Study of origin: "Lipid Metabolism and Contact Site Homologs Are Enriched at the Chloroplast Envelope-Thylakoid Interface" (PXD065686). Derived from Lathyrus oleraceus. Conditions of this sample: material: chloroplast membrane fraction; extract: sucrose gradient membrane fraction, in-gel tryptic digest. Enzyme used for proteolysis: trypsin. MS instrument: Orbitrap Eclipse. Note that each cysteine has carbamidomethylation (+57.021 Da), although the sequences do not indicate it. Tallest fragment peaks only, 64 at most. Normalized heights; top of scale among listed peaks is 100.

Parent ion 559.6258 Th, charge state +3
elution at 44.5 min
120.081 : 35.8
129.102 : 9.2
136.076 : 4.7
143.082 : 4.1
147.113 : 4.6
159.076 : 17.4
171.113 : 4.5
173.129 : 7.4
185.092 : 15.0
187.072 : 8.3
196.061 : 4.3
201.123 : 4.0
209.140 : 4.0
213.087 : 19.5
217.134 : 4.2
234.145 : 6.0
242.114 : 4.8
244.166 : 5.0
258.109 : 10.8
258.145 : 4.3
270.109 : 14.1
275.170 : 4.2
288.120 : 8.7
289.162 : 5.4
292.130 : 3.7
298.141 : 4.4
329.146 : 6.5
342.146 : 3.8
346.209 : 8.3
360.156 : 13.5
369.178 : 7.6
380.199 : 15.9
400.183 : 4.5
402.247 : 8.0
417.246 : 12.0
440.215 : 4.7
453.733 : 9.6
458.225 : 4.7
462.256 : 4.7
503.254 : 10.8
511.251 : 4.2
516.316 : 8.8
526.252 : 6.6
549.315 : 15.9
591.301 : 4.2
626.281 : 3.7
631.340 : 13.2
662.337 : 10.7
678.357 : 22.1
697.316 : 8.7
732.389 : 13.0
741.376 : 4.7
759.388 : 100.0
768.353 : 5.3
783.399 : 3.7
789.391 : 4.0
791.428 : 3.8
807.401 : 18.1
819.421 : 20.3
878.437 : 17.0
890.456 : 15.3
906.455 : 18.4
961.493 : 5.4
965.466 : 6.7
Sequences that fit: {"IGKPTNTSAEEFLNR": "99%"}
Mods: none
Molecular formula: C72H117N21O25
Mass error: +1.6 ppm
Explained intensity: 24%
Cleavages seen: 8 of 14
From protein: DUF8204 domain-containing protein (KIW84_076181, A0A9D5A318)
Taxon: Pisum sativum
Measured neutral mass: 1675.856 Da
Annotation: 120.081 [immonium F], 171.113 [b2], 270.109 [internal-SAE-18], 288.120 [internal-SAE], 289.162 [y2], 402.247 [y3], 549.315 [y4], 678.357 [y5], 789.391 [y6-18], 807.401 [y6], 878.437 [y7], 965.466 [y8]
Likely co-fragmented peptide: DPFPAEVESK (2+, m/z 559.77): 147.113 [y1], 213.087 [b2], 234.145 [y2], 360.156 [b3], 462.256 [y4], 591.301 [y5], 662.337 [y6], 759.388 [y7], 906.455 [y8]